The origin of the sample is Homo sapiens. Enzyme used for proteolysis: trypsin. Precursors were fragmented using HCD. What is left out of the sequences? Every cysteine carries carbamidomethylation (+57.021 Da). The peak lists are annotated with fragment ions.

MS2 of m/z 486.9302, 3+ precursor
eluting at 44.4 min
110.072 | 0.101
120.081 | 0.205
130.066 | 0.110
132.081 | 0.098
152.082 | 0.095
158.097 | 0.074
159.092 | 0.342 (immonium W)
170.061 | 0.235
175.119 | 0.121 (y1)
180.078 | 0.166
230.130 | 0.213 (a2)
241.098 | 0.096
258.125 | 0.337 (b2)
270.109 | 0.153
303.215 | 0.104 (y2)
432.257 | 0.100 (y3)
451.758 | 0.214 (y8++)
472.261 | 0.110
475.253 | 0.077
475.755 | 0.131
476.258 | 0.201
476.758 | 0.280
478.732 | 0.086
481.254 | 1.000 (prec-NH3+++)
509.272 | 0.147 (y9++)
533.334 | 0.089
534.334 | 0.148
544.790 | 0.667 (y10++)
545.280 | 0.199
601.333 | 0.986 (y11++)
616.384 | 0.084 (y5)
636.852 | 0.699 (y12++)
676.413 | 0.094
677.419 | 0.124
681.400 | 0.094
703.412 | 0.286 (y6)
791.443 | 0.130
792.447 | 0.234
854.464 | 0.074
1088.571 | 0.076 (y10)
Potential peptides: {"WAIADAQSAIEKR": "99%"}
Molecular formula: C64H103N19O20 | Theoretical neutral mass: 1457.7627 Da | Error: +4.2 ppm | Matched intensity: 61% | Observed mass: 1457.769 Da